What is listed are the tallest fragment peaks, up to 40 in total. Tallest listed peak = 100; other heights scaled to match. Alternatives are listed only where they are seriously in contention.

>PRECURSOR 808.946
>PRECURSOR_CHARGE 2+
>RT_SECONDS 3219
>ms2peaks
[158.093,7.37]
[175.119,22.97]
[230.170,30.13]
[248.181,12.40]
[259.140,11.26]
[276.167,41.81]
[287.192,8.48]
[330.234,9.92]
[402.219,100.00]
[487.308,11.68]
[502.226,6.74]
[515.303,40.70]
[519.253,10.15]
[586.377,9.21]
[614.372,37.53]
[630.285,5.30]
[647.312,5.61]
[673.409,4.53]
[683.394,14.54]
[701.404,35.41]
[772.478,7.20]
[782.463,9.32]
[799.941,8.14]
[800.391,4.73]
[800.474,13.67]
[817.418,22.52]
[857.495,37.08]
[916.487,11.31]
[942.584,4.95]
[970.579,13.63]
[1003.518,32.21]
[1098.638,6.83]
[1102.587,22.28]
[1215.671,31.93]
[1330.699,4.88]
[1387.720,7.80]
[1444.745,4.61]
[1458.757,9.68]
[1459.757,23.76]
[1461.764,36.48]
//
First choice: [TMT6plex]-GDIVSVGLQGGETR
Match confidence: high
Cleavages seen: 11 of 13 | Measured neutral mass: 1615.877 Da
Fragment assignments:
402.219 b2
276.167 y2
515.303 b3
614.372 b4
857.495 b7
701.404 b5
1003.518 y10
1215.671 y12
230.170 cleaved tag
175.119 y1
817.418 y8
1102.587 y11
683.394 b5-H2O
800.474 b6
970.579 b8
487.308 a3
916.487 y9
259.140 y2-NH3
519.253 y5
782.463 b6-H2O
586.377 a4
287.192 b1
799.941 parent-H2O++
158.093 y1-NH3
772.478 a6
1098.638 b9
502.226 y5-NH3
647.312 y6
630.285 y6-NH3
942.584 a8
1330.699 y13
800.391 y8-NH3
673.409 a5

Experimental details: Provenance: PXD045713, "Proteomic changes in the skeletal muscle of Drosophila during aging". The material is from Drosophila melanogaster. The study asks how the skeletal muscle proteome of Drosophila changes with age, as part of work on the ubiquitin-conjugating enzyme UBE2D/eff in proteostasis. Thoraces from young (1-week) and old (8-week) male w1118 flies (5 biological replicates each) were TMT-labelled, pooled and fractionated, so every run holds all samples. Recorded for this sample: run type: fraction series; strain: w1118; material: thorax (skeletal muscle), male; mixed conditions: age 1 week and 8 weeks; fraction: 15. Peptides were produced with trypsin as the protease. Fragmentation was carried out by HCD, with Orbitrap Fusion as the instrument.